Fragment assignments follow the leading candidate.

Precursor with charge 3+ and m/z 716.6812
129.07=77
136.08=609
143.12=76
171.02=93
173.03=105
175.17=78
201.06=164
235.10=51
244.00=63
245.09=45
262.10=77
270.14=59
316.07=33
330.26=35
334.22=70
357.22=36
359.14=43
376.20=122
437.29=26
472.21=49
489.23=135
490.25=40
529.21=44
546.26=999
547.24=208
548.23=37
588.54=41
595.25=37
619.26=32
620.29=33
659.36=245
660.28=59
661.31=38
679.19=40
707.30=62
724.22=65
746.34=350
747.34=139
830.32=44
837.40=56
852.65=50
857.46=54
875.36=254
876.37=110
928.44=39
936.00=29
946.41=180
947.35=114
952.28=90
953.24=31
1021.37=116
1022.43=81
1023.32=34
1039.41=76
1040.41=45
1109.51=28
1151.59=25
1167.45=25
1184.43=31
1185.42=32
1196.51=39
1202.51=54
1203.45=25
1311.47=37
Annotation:
175.17 → y1 +R
262.10 → y2 +S
376.20 → y3 +N
489.23 → y4 +L
546.26 → y5 +G
659.36 → y6 +L
330.26 → y6++
746.34 → y7 +S
875.36 → y8 +E
946.41 → y9 +A
1109.51 → y10 +Y
1196.51 → y11 +S
1311.47 → y12 +D
171.02 → b2 +VA
334.22 → b3 +Y
595.25 → b5 +FN
724.22 → b6 +E
837.40 → b7 +L
952.28 → b8 +D
1039.41 → b9 +S
1202.51 → b10 +Y
830.32 → b15++
244.00 → y2-H2O
359.14 → y3-NH3
472.21 → y4-NH3
529.21 → y5-NH3
857.46 → y8-H2O
928.44 → y9-H2O
316.07 → b3-H2O
707.30 → b6-NH3
1021.37 → b9-H2O
1184.43 → b10-H2O
1185.42 → b10-NH3
143.12 → a2
136.08 → imm Y
490.25 → y4 isotope
547.24 → y5 isotope
660.28 → y6 isotope
747.34 → y7 isotope
876.37 → y8 isotope
947.35 → y9 isotope
953.24 → b8 isotope
1022.43 → b9-H2O isotope
1040.41 → b9 isotope
1203.45 → b10 isotope
Call: VAYFNELDSYAESLGLNSR
How sure: very high
Mods: none | Elemental formula: C95H142N24O33 | Calculated monoisotopic mass: 2147.0171 Da | Mass error: +2.2 ppm | Bonds covered: 16 of 18 | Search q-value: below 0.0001 | Measured neutral mass: 2147.022 Da

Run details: Cleaved with trypsin. The instrument was Orbitrap Fusion, and the fragmentation method was HCD. Fragments were measured at unit resolution, so match them within 0.5 m/z.